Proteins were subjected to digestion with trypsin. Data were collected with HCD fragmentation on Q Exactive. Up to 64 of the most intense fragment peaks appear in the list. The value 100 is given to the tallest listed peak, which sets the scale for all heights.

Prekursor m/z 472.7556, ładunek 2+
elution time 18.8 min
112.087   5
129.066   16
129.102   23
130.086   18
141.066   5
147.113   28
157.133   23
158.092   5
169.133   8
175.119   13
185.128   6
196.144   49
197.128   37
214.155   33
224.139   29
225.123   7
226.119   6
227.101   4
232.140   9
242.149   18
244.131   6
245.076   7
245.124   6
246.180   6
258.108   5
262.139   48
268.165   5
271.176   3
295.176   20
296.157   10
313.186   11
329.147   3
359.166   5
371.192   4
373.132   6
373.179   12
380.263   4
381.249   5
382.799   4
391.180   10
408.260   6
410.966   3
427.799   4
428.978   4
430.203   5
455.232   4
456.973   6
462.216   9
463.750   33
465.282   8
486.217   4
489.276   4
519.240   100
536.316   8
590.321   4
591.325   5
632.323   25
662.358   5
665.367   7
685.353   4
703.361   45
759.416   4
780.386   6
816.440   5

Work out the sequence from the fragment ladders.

In neutral form, the 2+ precursor at m/z 472.7556 has a mass of 943.497 Da.

Beginning at water plus a proton (19.018), read the y ions from the C-terminus:
y1 147.113: +128.095 = K
y2 262.139: +115.026 = D
y3 391.180: +129.041 = E
y4 462.216: +71.036 = A
y5 519.240: +57.024 = G
y6 632.323: +113.083 = L/I
y7 703.361: +71.038 = A
y8 816.440: +113.079 = L/I
Whole peptide (MH+) minus the last y ion: 128.06 = Q

b ions in order from the N-terminus, measured from a proton (1.007):
b2 242.149: +241.142 = a gap consistent with L/I + Q
b3 313.186: +71.037 = A

It matches QLAIGAEDK, which is 943.497 Da by calculation. The masses do not tell L from I, so that choice is not read from the ladders.

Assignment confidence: firm
Annotation:
int(GA)	129.066
y1-H2O	129.102
y1-NH3	130.086
y1	147.113
int(LA-CO)	157.133
int(LA)	185.128
a2	214.155
b2-H2O	224.139
b2-NH3	225.123
b2	242.149
y2-H2O	244.131
int(ED)	245.076
int(GAE)	258.108
y2	262.139
b3-H2O	295.176
b3-NH3	296.157
b3	313.186
int(IGAE)	371.192
int(GAED)	373.132
y3	391.180
b4-H2O	408.260
y4	462.216
parent-H2O++	463.750
b5-H2O	465.282
y5	519.240
b6-H2O	536.316
y6	632.323
b7-H2O	665.367
y7-H2O	685.353
y7	703.361
b8-H2O	780.386
y8	816.440